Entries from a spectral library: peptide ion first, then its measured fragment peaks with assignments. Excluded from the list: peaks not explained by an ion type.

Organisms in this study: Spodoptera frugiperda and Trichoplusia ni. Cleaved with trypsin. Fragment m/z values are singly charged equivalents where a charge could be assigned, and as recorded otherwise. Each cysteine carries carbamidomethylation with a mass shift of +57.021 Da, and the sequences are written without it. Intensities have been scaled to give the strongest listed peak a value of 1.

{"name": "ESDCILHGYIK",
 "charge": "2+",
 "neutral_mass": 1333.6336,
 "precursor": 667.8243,
 "m_z": [147.113, 130.086, 129.102, 480.282, 617.341, 730.425, 110.072, 471.236, 133.043, 358.151, 136.076, 260.197, 314.098, 894.376, 199.071, 843.510, 189.087, 474.129, 308.171, 251.151, 195.088, 1003.537, 276.065, 1057.440, 1075.453],
 "int": [1.000, 0.759, 0.673, 0.667, 0.643, 0.609, 0.499, 0.462, 0.349, 0.334, 0.323, 0.311, 0.248, 0.242, 0.240, 0.235, 0.229, 0.223, 0.207, 0.180, 0.175, 0.168, 0.165, 0.157, 0.150],
 "label": ["y1", "y1-NH3", "y1-H2O", "y4", "y5", "y6", "H immonium", "int LHGY", "C(cam) immonium", "int HGY", "Y immonium", "y2", "b3-H2O", "b8-H2O", "b2-H2O", "y7", "a2", "b4-H2O", "int LHG", "int LH", "int HG", "y8", "int DC", "b9-H2O", "b9"]}
Estimated confidence: 99%